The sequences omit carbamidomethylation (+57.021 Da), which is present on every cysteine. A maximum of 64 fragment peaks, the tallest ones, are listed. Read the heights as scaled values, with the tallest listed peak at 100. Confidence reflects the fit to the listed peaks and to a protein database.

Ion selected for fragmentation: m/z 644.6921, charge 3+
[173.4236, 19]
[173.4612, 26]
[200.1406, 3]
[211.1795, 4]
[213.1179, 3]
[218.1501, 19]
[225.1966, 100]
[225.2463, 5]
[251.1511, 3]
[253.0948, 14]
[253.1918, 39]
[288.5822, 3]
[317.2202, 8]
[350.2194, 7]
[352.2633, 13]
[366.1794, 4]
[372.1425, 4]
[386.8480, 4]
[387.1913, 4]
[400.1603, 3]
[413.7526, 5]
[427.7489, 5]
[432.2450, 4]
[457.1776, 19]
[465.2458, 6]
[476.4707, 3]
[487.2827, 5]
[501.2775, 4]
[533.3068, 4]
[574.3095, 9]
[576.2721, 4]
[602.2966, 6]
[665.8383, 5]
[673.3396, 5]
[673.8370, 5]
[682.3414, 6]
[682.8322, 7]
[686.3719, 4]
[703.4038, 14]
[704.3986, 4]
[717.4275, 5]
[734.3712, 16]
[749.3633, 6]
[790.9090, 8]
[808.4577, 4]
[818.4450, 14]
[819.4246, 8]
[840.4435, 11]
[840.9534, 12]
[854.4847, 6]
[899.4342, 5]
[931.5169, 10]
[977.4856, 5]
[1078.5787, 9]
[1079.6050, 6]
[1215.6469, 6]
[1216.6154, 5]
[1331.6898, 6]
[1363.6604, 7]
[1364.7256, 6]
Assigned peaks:
y2-H2O+ 200.14
y2+ 218.15
a2+ 225.20
int IH 251.15
int HD 253.09
b2+ 253.19
y3+ 317.22
b6-H2O++ 350.22
b3+ 352.26
int IHD 366.18
int DGLT 387.19
int DHF 400.16
b7++ 427.75
y4+ 432.25
int VIHD 465.25
b8++ 501.28
y12++ 665.84
y7-NH3+ 686.37
y7+ 703.40
b6+ 717.43
y13++ 734.37
y14++ 790.91
y15++ 840.44
b7+ 854.48
y9+ 931.52
y10+ 1078.58
y11+ 1215.65
Match: [Delta:H(2)C(2)]-LIVIHDHFLDGLTDVAK
Certainty: strong, 85%
Modified residues: an acetaldehyde adduct on the N-terminus
Calculated monoisotopic mass: 1931.0516 Da
Error: +1.5 ppm
Matched intensity: 59%
Backbone bonds with an ion: 11 of 16
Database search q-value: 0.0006
Source protein: glycerophosphodiester phosphodiesterase (glpQ, D5REY0)
Location: 68-84
Measured neutral mass: 1931.054 Da

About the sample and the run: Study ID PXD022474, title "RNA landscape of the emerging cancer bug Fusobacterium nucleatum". Sample organism: Fusobacterium nucleatum subsp. nucleatum ATCC 23726. Conditions of this sample: strain: ATCC 23726. Proteins were digested with trypsin. Fragmentation: HCD; instrument: Orbitrap Fusion.